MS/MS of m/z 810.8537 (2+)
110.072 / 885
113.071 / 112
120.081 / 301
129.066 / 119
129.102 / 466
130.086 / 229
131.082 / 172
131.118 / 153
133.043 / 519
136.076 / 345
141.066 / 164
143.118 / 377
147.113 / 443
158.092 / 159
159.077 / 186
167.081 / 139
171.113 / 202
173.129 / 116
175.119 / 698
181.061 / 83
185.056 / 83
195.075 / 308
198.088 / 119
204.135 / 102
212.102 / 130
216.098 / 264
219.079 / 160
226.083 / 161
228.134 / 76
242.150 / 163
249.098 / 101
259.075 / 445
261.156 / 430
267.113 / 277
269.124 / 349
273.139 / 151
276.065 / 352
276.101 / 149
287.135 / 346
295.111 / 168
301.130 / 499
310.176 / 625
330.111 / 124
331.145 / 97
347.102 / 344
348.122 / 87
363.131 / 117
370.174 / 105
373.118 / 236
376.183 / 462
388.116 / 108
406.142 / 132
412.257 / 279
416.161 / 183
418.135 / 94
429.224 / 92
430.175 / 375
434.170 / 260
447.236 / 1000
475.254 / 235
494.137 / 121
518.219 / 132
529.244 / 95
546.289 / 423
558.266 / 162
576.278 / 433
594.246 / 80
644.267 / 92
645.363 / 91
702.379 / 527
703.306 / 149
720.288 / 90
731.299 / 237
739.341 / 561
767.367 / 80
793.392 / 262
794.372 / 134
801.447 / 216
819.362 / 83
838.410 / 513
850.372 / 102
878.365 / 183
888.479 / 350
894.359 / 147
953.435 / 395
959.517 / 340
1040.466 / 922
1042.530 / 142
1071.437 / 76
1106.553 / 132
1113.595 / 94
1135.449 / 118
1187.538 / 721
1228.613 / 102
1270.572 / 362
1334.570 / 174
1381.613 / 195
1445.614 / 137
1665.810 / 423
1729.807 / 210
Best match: ASQM[Oxidation]FSDVYEHYK (99%)
Modifications: oxidation on M4
Precursor error: +0.1 ppm
Share of listed intensity explained: 44%
Cleavages seen: 11 of 12
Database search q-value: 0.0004
Measured neutral mass: 1619.693 Da
Order not shown by the fragments: A1-S2
Fragment ions: 110.072 is immonium H, 120.081 is immonium F, 129.102 is y_1-H2O, 130.086 is y_1-NH3, 131.082 is a_2, 136.076 is immonium Y, 141.066 is b_2-H2O, 147.113 is y_1, 159.077 is b_2, 269.124 is b_3-H2O, 287.135 is b_3, 310.176 is y_2, 363.131 is int(SQM[Oxidation]), 370.174 is b_4-CH4SO, 416.161 is b_4-H2O, 429.224 is y_3-H2O, 430.175 is int(YEH), 434.170 is b_4, 447.236 is y_3, 529.244 is int(VYEH), 558.266 is y_4-H2O, 576.278 is y_4, 739.341 is y_5, 838.410 is y_6, 953.435 is y_7, 1040.466 is y_8, 1187.538 is y_9, 1270.572 is y_10-CH4SO, 1334.570 is y_10, 1445.614 is y_11-NH3

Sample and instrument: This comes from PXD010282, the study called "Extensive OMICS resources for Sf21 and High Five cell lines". The study covers Spodoptera frugiperda and Trichoplusia ni. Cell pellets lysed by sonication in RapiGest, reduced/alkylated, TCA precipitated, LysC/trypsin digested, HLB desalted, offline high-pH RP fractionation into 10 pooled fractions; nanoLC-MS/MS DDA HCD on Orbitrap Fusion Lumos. Sample details: strain: Sf21; material: cells; extract: tryptic peptides, high pH reversed-phase prefractionated; method: MaxQuant Andromeda peak list, HCD FTMS. The protein sample was treated with trypsin for digestion. Processing: isotope clusters collapsed and converted to charge 1; other peaks left as measured.